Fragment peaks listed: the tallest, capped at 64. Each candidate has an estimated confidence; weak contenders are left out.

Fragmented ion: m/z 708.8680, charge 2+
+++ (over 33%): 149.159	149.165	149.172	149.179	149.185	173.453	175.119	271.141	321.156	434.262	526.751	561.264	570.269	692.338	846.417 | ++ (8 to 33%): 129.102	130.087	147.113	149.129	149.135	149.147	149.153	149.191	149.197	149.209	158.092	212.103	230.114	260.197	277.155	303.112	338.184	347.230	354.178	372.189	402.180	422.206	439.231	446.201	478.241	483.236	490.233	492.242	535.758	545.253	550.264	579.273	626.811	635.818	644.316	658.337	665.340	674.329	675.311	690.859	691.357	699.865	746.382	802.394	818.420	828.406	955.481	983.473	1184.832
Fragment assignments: y1-H2O 129.102 | y1-NH3 130.087 | y1 147.113 | y2 260.197 | y3 347.230 | y4 434.262 | ISTH internal 439.231 | b8-H2O 2+ 483.236 | b8 2+ 492.242 | b9-H2O 2+ 526.751 | b9 2+ 535.758 | b4 545.253 | b10-H2O 2+ 570.269 | b10 2+ 579.273 | b11-H2O 2+ 626.811 | b11 2+ 635.818 | b5 658.337 | prec-H2O 2+ 699.865 | a7 818.420 | b7-H2O 828.406 | b7 846.417 | a8 955.481 | b8 983.473
Leading candidate: RC[+57.0215]VEISTHSSLK
Confidence: confident
Molecular formula: C58H101N19O20S
Error: +1.7 ppm
Explained intensity: 36%
Bonds covered: 7 of 11
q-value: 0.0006

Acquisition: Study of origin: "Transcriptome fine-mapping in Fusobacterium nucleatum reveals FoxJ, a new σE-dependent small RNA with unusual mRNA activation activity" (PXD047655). Origin (species): Fusobacterium nucleatum subsp. nucleatum ATCC 23726. Protein cleavage by trypsin. Note that the data were acquired on Orbitrap Fusion with HCD fragmentation.